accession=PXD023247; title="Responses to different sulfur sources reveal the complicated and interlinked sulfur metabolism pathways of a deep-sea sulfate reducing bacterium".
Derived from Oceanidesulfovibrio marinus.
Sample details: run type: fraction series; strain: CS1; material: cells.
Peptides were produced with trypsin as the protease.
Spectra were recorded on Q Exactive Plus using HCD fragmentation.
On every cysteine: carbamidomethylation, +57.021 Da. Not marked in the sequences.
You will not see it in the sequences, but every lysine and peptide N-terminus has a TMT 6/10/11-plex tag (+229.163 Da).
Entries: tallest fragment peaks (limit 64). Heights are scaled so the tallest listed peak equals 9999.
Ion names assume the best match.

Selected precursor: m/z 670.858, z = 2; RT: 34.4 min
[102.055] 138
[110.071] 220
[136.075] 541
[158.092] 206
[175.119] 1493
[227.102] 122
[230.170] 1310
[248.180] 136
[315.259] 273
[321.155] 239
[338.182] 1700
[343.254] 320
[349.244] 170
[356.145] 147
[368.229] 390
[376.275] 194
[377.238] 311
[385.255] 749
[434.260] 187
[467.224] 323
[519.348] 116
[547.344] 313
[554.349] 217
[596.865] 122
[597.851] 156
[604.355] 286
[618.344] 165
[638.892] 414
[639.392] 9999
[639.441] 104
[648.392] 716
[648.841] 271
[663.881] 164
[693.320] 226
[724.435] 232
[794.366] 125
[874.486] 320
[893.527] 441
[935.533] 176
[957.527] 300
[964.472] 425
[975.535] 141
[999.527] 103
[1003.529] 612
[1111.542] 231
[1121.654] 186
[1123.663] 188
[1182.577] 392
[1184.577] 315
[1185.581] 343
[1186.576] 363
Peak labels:
| m/z | ion |
|---|---|
| 175.12 | y1 |
| 338.18 | y2 |
| 467.22 | y3 |
| 693.32 | y5 |
| 794.37 | y6 |
| 964.47 | y8 |
| 377.24 | b1 |
| 434.26 | b2 |
| 547.34 | b3 |
| 648.39 | b4 |
| 874.49 | b6 |
| 1003.53 | b7 |
| 158.09 | y1-17 |
| 321.16 | y2-17 |
| 349.24 | a1 |
| 519.35 | a3 |
| 975.54 | a7 |
| 356.15 | internal-PEE |
| 102.06 | imm E |
| 136.08 | imm Y |
| 230.17 | intact tag |
Hits:
#1 FGLTPEEYR (confidence 99%)
Explained intensity: 36% | Backbone bonds with an ion: 7 of 8 | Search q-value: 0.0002 | Taxon: Oceanidesulfovibrio marinus | Observed mass: 1339.701 Da
Apparently also in the isolation window: LM(+15.99)QPLEPLR/2 at m/z 671.39, with y3 385.26, b3 618.34, y6 724.44, b6 957.53, y8 999.53